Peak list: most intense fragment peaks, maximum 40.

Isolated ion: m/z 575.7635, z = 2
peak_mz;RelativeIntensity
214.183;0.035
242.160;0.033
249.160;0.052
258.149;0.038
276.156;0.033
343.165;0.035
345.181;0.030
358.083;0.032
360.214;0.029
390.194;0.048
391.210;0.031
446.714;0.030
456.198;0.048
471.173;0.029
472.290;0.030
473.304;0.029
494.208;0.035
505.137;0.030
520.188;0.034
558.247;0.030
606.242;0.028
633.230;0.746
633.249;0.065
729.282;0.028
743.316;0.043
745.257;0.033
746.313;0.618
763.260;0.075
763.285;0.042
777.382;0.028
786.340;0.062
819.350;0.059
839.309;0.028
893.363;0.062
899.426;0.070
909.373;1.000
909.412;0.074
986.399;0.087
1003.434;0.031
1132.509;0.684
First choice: QIYIY[Phospho]NEK
ID confidence: 99%
Elemental formula: C50H76N11O18P | Calculated mass: 1149.5107 Da | Precursor mass error: +1.5 ppm | Explained intensity: 59% | Bonds covered: 5 of 7 | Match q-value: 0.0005 | Order taken from the database: Q1-I2, E7-K8
Annotated peaks: {"258.149": "y(2)-H2O", "276.156": "y(2)", "358.083": "internal Y[Phospho]N", "390.194": "y(3)", "520.188": "internal YIY[Phospho]", "633.230": "y(4)", "729.282": "y(5)-NH3", "743.316": "b(5)-H2O", "746.313": "y(5)", "909.373": "y(6)", "986.399": "b(7)-H2O"}

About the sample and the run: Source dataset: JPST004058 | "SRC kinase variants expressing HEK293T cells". Organism(s): Homo sapiens. Recorded for this sample: strain: HEK293T; material: cell lysate; extract: TiO2 phosphopeptide enrichment. Proteolysis was carried out with trypsin.